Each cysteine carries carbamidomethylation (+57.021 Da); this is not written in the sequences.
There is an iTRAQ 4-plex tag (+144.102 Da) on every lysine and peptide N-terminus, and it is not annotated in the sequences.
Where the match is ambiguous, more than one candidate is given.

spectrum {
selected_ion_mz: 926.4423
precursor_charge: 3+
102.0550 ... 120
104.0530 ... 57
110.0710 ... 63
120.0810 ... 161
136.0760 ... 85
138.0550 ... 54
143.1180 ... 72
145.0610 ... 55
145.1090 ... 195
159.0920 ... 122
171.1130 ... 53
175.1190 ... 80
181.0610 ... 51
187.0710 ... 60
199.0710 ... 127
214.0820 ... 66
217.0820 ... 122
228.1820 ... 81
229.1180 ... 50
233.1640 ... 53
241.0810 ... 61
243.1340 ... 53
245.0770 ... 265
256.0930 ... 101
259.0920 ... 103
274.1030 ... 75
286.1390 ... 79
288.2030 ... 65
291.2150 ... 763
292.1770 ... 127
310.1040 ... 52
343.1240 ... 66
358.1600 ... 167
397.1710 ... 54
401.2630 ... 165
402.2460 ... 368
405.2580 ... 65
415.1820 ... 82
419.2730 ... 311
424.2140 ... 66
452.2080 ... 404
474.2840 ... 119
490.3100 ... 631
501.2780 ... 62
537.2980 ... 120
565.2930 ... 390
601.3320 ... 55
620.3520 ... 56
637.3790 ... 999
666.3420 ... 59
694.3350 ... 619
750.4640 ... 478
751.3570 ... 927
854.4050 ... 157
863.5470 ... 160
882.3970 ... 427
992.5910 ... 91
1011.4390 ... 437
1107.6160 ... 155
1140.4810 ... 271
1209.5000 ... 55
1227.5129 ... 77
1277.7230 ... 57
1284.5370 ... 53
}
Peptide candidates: {"FCLEGMEESGSEGLDELIFAQK": 0.99}
Chemical formula: C115[13C]6H189N27[15N]2O41S2 | Error: -4.6 ppm | Bonds covered: 19 of 21 | From protein: Cytosolic non-specific dipeptidase (Cndp2, Q9D1A2) | Residues: 160-181
Fragment annotation:
* 291.2150 = y1
* 419.2730 = y2
* 490.3100 = y3
* 637.3790 = y4
* 750.4640 = y5
* 863.5470 = y6
* 992.5910 = y7
* 1107.6160 = y8
* 1277.7230 = y10
* 292.1770 = b1
* 452.2080 = b2
* 565.2930 = b3
* 694.3350 = b4
* 751.3570 = b5
* 882.3970 = b6
* 1011.4390 = b7
* 1140.4810 = b8
* 1227.5129 = b9
* 1284.5370 = b10
* 401.2630 = y2-H2O
* 402.2460 = y2-NH3
* 620.3520 = y4-NH3
* 1209.5000 = b9-H2O
* 424.2140 = a2
* 537.2980 = a3
* 666.3420 = a4
* 854.4050 = a6
* 143.1180 = int GL-CO
* 145.0610 = int SG
* 171.1130 = int GL
* 187.0710 = int EG
* 199.0710 = int ES-H2O
* 217.0820 = int ES
* 229.1180 = int LD
* 241.0810 = int EE-H2O
* 243.1340 = int LE
* 245.0770 = int DE
* 256.0930 = int ESG-H2O
* 259.0920 = int EE
* 274.1030 = int ESG
* 286.1390 = int GLD
* 358.1600 = int LDE
* 415.1820 = int EGLD
* 102.0550 = E immonium
* 104.0530 = M immonium
* 120.0810 = F immonium
* 145.1090 = tag ion

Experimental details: Sample source (organism): Mus musculus. The sample: material: sperm; itraq mix: Cmtm4 knockout and wild type. Digestion protease: trypsin. The measurements were made on Q Exactive.